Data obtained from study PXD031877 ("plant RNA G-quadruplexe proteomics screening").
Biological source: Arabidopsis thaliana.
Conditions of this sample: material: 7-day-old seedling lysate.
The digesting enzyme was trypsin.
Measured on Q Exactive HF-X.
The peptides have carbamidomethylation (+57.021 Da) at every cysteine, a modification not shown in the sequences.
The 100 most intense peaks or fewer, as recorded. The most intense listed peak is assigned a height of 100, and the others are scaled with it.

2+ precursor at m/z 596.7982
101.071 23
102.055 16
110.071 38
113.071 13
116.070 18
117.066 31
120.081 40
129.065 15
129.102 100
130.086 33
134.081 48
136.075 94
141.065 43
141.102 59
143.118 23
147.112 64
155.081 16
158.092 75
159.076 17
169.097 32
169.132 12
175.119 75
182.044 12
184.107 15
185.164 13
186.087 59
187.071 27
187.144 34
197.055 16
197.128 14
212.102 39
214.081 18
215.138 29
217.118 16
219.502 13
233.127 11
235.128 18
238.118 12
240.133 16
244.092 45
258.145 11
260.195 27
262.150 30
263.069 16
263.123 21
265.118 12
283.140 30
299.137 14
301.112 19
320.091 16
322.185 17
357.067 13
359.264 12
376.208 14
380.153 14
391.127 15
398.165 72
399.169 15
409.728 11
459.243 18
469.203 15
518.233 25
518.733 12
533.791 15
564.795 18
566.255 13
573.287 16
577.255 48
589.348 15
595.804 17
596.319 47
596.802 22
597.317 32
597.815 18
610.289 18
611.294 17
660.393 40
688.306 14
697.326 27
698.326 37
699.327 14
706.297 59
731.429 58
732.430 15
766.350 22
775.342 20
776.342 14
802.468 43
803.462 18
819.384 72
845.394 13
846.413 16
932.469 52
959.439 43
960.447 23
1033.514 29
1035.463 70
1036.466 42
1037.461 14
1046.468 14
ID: AGDM(ox)AAATEVLK (prob. 99%)
Modified residues: oxidation on M4
Theoretical neutral mass: 1191.5805 Da
Precursor mass error: +1.1 ppm
Matched intensity: 26%
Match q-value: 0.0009
Precursor neutral mass: 1191.582 Da
Residues whose order the peaks leave open: A1-G2, T8-E9
Assigned peaks: y1 +K at 147.112; y2 +L at 260.195; y3 +V at 359.264; y5 +TE at 589.348; y6 +A at 660.393; y7 +A at 731.429; y8 +A at 802.468; b2 +AG at 129.065; b3 +D at 244.092; b4 +M(ox) at 391.127; b11 at 1046.468; y1-H2O at 129.102; y1-NH3 at 130.086; y6-NH3²⁺ at 322.185; y9-NH3 at 932.469; b5-CH4SO at 398.165; b6-CH4SO at 469.203; a2 at 101.071; p-CH4SO²⁺ at 564.795; E immonium at 102.055; b5-CH4SO M+1 at 399.169; y7 M+1 at 732.430